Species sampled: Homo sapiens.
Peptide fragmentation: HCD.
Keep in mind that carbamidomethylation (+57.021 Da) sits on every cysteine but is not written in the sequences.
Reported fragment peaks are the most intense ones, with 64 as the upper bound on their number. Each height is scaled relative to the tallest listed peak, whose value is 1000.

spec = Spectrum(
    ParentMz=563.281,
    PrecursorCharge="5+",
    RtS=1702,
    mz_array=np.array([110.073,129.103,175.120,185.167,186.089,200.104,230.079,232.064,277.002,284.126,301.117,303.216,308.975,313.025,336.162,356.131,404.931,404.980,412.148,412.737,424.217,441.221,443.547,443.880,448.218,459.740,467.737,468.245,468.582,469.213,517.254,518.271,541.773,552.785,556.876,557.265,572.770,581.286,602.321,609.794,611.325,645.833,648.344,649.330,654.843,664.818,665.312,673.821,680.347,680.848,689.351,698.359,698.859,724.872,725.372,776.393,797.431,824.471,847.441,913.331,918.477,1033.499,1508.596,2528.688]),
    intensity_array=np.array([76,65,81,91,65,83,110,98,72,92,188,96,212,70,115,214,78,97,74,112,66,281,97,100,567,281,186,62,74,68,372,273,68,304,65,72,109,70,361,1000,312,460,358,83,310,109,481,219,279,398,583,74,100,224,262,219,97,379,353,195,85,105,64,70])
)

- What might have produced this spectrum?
  RLDQGNLHTSVSSAQGQDAAQSEEKR (99%)

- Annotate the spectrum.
  y(11)^2+ at 609.794; b(13)-H2O^2+ at 689.351; y(12)-NH3^2+ at 665.312; b(12)-H2O^2+ at 645.833; y(9)^2+ at 517.254; b(11)-H2O^2+ at 602.321; y(5) at 648.344; y(7) at 847.441; b(11)^2+ at 611.325; b(12)^2+ at 654.843; b(10)-H2O^2+ at 552.785; y(8)^2+ at 459.740; b(9)^2+ at 518.271; b(14)-NH3^2+ at 725.372; b(14)-H2O^2+ at 724.872; y(6) at 776.393; y(12)^2+ at 673.821; internal DQG at 301.117; y(10)-NH3^2+ at 572.770; y(12)-H2O^2+ at 664.818; y(9) at 1033.499; b(13)^2+ iso1 at 698.859; b(7) at 797.431; y(2) at 303.216; y(8) at 918.477; internal AQ at 200.104; y(1) at 175.120; immonium H at 110.073; b(13)^2+ at 698.359; y(10)^2+ at 581.286; y(7)^2+ at 424.217; internal QG at 186.089

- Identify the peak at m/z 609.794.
  At m/z 609.794 the ion is y(11)^2+, which denotes the last 11 residues (GQDAAQSEEKR), charge 2+.

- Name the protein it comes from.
  Cornulin (CRNN, Q9UBG3), residues 454 to 479.